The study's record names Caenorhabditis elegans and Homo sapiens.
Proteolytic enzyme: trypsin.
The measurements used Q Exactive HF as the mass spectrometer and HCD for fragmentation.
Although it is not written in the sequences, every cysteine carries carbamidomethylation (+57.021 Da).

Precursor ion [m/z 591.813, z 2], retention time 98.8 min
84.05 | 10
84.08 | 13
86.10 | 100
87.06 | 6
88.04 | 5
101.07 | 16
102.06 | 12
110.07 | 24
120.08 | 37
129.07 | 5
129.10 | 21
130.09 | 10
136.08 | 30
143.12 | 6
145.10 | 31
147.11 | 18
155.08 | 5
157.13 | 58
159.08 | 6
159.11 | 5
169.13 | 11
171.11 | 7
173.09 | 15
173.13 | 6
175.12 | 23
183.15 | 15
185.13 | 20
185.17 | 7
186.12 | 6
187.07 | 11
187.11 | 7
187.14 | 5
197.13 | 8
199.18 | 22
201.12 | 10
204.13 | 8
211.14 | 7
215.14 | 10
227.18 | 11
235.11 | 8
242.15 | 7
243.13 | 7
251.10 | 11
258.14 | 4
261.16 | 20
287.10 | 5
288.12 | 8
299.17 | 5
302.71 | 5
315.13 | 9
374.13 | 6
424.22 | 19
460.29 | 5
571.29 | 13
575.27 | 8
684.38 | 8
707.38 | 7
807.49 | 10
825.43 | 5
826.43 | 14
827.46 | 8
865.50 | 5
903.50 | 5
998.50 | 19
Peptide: ALGEQLFYGGK
Reliability: confident
Chemical formula: C55H83N13O16; Cleavages seen: 8 of 10; Taxon: Caenorhabditis elegans; Specificity: one end was not made by the enzyme; Residues the ladder does not order: A1-L2, E4-Q5
Ions assigned: 84.05 immonium E-H2O, 84.08 immonium K-NH3, 86.10 immonium L/I, 101.07 immonium Q, 102.06 immonium E, 120.08 immonium F, 129.10 y1-H2O, 130.09 y1-NH3, 136.08 immonium Y, 143.12 internal LG-CO, 147.11 y1, 157.13 a2, 159.08 internal GE-CO, 171.11 internal LG, 185.13 b2, 186.12 y2-H2O, 187.07 internal GE, 187.11 y2-NH3, 204.13 y2, 242.15 b3, 261.16 y3, 315.13 internal GEQ, 424.22 y4, 571.29 y5, 684.38 y6, 998.50 y9